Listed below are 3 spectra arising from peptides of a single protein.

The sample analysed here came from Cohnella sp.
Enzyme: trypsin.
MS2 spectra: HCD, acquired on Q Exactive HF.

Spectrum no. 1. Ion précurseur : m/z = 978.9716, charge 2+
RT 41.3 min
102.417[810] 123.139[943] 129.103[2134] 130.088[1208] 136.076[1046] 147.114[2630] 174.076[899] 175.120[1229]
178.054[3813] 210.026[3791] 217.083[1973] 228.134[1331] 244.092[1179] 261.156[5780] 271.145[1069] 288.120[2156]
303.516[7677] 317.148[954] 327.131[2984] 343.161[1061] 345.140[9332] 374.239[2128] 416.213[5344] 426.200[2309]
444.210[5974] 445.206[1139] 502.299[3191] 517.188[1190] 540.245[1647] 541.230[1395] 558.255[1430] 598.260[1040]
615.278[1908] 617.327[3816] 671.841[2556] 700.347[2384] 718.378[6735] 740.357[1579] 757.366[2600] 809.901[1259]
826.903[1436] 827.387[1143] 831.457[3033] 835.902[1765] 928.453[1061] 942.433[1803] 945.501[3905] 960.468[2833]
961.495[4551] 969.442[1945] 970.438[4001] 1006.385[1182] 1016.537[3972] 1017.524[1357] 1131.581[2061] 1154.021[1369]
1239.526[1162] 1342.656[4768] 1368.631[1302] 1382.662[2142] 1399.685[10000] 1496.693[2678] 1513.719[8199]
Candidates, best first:
1. TDAGVNGPNDANLTDQLNK, probability 99%
Ion assignments: 147.11 -> y1; 261.16 -> y2; 374.24 -> y3; 502.30 -> y4; 617.33 -> y5; 718.38 -> y6; 831.46 -> y7; 945.50 -> y8; 1016.54 -> y9; 1131.58 -> y10; 1342.66 -> y12; 671.84 -> y12 2+; 1399.69 -> y13; 700.35 -> y13 2+; 1513.72 -> y14; 757.37 -> y14 2+; 928.45 -> y18 2+; 217.08 -> b2; 288.12 -> b3; 345.14 -> b4; 444.21 -> b5; 558.26 -> b6; 615.28 -> b7; 129.10 -> y1-H2O; 130.09 -> y1-NH3; 1382.66 -> y13-NH3; 1496.69 -> y14-NH3; 826.90 -> y16-NH3 2+; 327.13 -> b4-H2O; 426.20 -> b5-H2O; 540.25 -> b6-H2O; 541.23 -> b6-NH3; 317.15 -> a4; 416.21 -> a5; 970.44 -> parent-NH3 2+; 228.13 -> int. NL; 244.09 -> int. DQ; 343.16 -> int. DAGV

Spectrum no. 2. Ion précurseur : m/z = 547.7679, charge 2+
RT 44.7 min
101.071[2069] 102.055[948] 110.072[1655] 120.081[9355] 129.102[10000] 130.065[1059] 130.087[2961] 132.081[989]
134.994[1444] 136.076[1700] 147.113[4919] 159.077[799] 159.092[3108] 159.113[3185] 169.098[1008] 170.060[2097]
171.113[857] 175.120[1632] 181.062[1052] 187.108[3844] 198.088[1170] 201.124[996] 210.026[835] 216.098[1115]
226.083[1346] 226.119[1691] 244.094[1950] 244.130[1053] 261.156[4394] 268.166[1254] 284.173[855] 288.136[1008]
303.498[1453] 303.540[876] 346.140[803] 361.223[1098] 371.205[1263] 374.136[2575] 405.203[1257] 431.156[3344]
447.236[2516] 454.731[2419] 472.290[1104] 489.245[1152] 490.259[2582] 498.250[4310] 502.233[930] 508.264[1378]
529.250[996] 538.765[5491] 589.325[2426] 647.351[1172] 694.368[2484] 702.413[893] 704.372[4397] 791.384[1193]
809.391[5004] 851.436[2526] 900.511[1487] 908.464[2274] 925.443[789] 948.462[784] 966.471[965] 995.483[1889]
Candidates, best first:
1. QDFGVTWNK, probability 99%
Ion assignments: 147.11 -> y1; 261.16 -> y2; 447.24 -> y3; 647.35 -> y5; 704.37 -> y6; 851.44 -> y7; 966.47 -> y8; 244.09 -> b2; 129.10 -> y1-H2O; 130.09 -> y1-NH3; 244.13 -> y2-NH3; 948.46 -> y8-H2O; 226.08 -> b2-H2O; 374.14 -> b3-NH3; 431.16 -> b4-NH3; 101.07 -> a1; 216.10 -> a2; 538.77 -> parent-H2O 2+; 201.12 -> int. VT; 288.14 -> int. TW; 120.08 -> imm. F; 159.09 -> imm. W

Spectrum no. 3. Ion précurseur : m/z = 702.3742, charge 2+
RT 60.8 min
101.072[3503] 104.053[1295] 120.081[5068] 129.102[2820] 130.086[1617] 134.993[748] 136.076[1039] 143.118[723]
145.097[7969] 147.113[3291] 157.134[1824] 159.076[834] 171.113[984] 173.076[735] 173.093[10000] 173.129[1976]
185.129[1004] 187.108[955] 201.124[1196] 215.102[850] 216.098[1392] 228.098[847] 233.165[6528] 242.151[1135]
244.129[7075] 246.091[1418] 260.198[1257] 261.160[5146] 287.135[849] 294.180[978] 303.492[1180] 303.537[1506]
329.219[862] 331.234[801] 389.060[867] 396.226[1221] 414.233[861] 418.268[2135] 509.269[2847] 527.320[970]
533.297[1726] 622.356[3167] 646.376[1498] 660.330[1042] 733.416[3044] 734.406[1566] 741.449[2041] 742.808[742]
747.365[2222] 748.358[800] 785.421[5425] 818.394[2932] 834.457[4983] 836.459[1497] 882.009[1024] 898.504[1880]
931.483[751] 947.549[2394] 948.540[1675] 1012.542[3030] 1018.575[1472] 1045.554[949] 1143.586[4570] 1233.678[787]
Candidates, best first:
1. LFMNLYLSQFK, probability 99%
Ion assignments: 147.11 -> y1; 294.18 -> y2; 509.27 -> y4; 622.36 -> y5; 785.42 -> y6; 898.50 -> y7; 1012.54 -> y8; 1143.59 -> y9; 261.16 -> b2; 129.10 -> y1-H2O; 130.09 -> y1-NH3; 233.17 -> a2; 101.07 -> imm. Q; 104.05 -> imm. M; 120.08 -> imm. F; 136.08 -> imm. Y

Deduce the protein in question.
Uncharacterized protein (KB449_06030, A0ABT6TCF1, Cohnella hashimotonis).

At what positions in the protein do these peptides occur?
TDAGVNGPNDANLTDQLNK (102-120), QDFGVTWNK (259-267), LFMNLYLSQFK (307-317).

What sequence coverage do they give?
Residue count: 39 covered of 769 total (5%).